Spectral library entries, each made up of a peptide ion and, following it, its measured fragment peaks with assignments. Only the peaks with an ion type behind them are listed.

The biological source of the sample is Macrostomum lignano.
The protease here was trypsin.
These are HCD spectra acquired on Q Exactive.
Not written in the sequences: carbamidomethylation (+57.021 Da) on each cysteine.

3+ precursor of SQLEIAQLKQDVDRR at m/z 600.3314
> [101.072,0.06] immonium Q
> [166.114,0.10] y2^2
> [175.119,0.36] y1
> [188.103,0.05] a2
> [198.087,0.06] b2-H2O
> [199.072,0.12] b2-NH3
> [200.103,0.07] int. AQ
> [215.139,0.09] int. LE-CO
> [216.098,1.00] b2
> [243.134,0.16] int. LE
> [313.187,0.07] int. IAQ
> [313.210,0.06] y2-H2O
> [329.182,0.12] b3
> [331.220,0.35] y2
> [515.295,0.06] y8^2
> [527.305,0.05] y4-H2O
> [545.317,0.08] y4
> [579.323,0.10] y9^2
> [606.330,0.06] y10-NH3^2
> [614.842,0.36] y10^2
> [662.874,0.05] y11-NH3^2
> [671.384,0.48] y11^2
> [726.900,0.14] y12-H2O^2
> [735.906,0.61] y12^2
> [783.445,0.05] y13-H2O^2
> [783.938,0.12] y13-NH3^2
> [792.448,0.93] y13^2
> [847.964,0.10] y14-NH3^2
Match probability: 0.99

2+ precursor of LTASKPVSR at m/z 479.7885
> [112.087,0.10] immonium R-NH3
> [157.109,0.05] y1-H2O
> [175.119,0.26] y1
> [187.144,0.28] a2
> [197.129,0.33] b2-H2O
> [215.139,0.20] b2
> [268.165,0.12] b3-H2O
> [293.688,0.05] y5^2
> [337.204,0.07] y6^2
> [372.722,0.21] y7^2
> [414.241,0.06] y8-H2O^2
> [423.246,0.39] y8^2
> [441.247,0.06] y4-NH3
> [458.272,1.00] y4
> [470.782,0.08] p-H2O^2
> [586.369,0.13] y5
> [673.400,0.34] y6
> [744.436,0.52] y7
> [845.483,0.15] y8
Match probability: 0.99